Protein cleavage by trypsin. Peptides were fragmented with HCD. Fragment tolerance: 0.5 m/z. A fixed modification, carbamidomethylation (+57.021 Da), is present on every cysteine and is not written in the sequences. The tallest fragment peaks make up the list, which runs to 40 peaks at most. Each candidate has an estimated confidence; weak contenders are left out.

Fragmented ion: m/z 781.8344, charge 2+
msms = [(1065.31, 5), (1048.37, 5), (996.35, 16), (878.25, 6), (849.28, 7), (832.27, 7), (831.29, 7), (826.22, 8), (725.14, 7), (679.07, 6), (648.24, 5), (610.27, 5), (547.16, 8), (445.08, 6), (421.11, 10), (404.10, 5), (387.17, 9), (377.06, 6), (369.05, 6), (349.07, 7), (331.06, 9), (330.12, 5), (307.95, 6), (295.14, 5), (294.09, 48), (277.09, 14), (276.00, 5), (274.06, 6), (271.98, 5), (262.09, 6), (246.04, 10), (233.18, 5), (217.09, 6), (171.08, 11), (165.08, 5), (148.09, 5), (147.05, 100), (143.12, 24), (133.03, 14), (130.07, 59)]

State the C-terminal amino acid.
That is glutamine (Q).

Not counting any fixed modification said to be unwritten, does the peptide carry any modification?
Negative.

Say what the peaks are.
y1 147.05
y2 294.09
b2 171.08
b3 271.98
b4 387.17
b5 547.16
b6 648.24
b8 849.28
b9 996.35
y1-17 130.07
y2-18 276.00
y2-17 277.09
b4-18 369.05
b8-18 831.29
a2 143.12

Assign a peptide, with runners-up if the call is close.
AVTDCTSNFCLFQ
How sure: 99%
Competing matches: n/a

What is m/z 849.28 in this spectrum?
That peak, m/z 849.28, is b8: the first 8 residues (AVTDCTSN), charge 1+.

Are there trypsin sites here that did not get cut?
Zero missed sites.